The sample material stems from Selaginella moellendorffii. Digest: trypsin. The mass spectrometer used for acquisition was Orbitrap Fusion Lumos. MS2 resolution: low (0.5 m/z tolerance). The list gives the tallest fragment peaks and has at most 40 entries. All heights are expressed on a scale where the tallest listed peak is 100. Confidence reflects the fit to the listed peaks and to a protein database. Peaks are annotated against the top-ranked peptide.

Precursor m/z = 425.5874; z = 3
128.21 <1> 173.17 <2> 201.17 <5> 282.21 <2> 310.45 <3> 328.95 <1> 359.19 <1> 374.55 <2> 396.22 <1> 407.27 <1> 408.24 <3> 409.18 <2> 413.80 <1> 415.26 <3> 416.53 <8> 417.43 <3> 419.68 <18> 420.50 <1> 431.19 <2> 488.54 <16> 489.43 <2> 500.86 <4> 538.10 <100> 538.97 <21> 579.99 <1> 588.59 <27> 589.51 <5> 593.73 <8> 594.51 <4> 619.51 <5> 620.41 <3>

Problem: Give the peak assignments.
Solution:
y5: 619.51
y5^2: 310.45
y8^2 +DLK: 488.54
y9^2 +V: 538.10
y10^2 +T: 588.59
b2 +VT: 201.17
b4 +VD: 415.26
b3-H2O: 282.21
a2: 173.17
prec-H2O^3: 419.68
y5 iso1: 620.41

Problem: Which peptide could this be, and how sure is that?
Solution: VTVDLKPFSIR (very strong, 99%)